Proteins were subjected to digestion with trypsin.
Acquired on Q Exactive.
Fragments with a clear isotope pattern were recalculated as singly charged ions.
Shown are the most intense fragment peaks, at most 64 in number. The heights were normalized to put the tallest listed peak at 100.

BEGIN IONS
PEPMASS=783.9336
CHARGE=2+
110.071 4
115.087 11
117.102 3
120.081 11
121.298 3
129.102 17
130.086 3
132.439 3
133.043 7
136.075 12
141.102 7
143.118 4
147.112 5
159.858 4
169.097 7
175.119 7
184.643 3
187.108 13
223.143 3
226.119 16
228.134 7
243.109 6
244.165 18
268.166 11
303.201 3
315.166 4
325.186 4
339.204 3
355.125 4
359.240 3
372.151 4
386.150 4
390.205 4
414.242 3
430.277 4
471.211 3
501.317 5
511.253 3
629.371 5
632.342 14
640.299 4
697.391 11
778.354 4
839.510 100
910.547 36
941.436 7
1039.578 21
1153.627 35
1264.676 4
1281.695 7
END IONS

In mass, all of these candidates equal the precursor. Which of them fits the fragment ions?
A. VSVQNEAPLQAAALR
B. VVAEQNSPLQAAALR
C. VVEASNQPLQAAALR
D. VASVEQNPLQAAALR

Answer: A
Matching the b and y ions to the spectrum gives 11 for A, 6 for B, 6 for C and 6 for D.

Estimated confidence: almost certain
Annotated peaks: 175.119 [y1], 359.240 [y3], 430.277 [y4], 501.317 [y5], 629.371 [y6], 839.510 [y8], 910.547 [y9], 1039.578 [y10], 1153.627 [y11], 1281.695 [y12], 187.108 [b2], 1264.676 [y12-NH3], 632.342 [y12-H2O²⁺], 169.097 [b2-H2O], 268.166 [b3-H2O], 511.253 [b5-NH3], 640.299 [b6-NH3], 228.134 [int VQ], 243.109 [int QN], 315.166 [int SVQ], 339.204 [int PLQ], 372.151 [int QNE]